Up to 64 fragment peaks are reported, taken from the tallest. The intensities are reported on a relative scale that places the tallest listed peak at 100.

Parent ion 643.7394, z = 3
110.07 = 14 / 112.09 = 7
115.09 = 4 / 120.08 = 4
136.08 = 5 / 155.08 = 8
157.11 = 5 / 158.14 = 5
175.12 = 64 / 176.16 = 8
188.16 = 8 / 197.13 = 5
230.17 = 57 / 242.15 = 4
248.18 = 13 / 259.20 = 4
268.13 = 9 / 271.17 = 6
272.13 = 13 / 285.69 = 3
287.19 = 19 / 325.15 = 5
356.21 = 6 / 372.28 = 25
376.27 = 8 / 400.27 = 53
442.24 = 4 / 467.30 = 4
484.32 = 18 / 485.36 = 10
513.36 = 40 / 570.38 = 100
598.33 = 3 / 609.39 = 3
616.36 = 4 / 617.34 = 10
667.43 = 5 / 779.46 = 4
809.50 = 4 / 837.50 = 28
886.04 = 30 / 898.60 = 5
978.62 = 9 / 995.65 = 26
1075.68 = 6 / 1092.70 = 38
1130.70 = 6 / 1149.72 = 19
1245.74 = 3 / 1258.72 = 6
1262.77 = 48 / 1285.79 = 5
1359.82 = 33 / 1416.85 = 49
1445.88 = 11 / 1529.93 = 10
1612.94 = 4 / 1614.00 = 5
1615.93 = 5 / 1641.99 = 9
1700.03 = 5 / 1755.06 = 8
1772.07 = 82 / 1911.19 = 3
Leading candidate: (tmt)-GLIGPP(ox)GPPGK(tmt)PVIR
Conf.: 0.90
Alternatives: n/a
Molecular formula: C84[13C]8H155N21[15N]2O21
Share of listed intensity explained: 74%
Backbone bonds with an ion: 12 of 14
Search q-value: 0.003
Protein: Fibrillar collagen NC1 domain-containing protein (NEMVEDRAFT_v1g205652, A7S288)
Taxon: Nematostella vectensis
Fragment annotation: R-NH3 immonium at 112.09, internal GP at 155.08, y1-H2O at 157.11, y1 at 175.12, internal PV at 197.13, whole tag at 230.17, a1 at 259.20, internal GPP(ox) at 268.13, y2-NH3 at 271.17, b1 at 287.19, internal GPP(ox)G at 325.15, a2 at 372.28, b2 at 400.27, y4-NH3 at 467.30, y4 at 484.32, a3 at 485.36, b3 at 513.36, b4 at 570.38, internal PPGK(tmt) at 609.39, b5 at 667.43, internal P(ox)GPPGK(tmt) at 779.46, a7 at 809.50, b7 at 837.50, y6 at 898.60, y7-NH3 at 978.62, y7 at 995.65, y8-NH3 at 1075.68, y8 at 1092.70, y9 at 1149.72, y10-NH3 at 1245.74, y10 at 1262.77, y11 at 1359.82, y12 at 1416.85, b11 at 1445.88, y13 at 1529.93, a13 at 1614.00, b13 at 1641.99

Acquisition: The sample was obtained from Nematostella vectensis. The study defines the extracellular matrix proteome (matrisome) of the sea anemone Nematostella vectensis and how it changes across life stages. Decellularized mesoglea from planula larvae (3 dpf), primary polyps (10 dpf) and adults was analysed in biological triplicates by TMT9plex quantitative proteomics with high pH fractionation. Recorded for this sample: material: decellularized mesoglea (extracellular matrix). Proteins were proteolysed with trypsin. The peptides were measured on Q Exactive.